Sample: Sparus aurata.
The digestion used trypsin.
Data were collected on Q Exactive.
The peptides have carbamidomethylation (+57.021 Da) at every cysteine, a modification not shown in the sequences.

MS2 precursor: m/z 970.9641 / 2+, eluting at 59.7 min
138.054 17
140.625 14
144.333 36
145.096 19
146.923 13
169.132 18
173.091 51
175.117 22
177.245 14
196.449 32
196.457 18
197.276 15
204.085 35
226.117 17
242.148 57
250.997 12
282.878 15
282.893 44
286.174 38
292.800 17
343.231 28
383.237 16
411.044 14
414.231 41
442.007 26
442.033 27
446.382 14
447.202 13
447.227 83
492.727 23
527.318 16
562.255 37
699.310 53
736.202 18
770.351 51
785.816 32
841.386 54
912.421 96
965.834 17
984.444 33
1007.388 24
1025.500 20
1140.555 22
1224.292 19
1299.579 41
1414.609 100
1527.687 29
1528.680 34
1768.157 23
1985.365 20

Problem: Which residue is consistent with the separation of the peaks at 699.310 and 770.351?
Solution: gap=71.041; residue=alanine (A); residue mass=71.037

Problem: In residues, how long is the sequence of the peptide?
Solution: Peptide length = 18 residues.

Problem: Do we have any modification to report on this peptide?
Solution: No, none to report.

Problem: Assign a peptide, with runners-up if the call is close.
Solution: TALQIDCNIAAAHDGTNR
Match confidence: 99%

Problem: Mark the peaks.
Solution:
145.10  a2
173.09  b2
175.12  y1
242.15  internal LQ
286.17  b3
414.23  b4
447.23  y4
527.32  b5
562.26  y5
699.31  y6
770.35  y7
841.39  y8
912.42  y9
1025.50  y10
1299.58  y12
1414.61  y13
1527.69  y14
1528.68  y14 isotope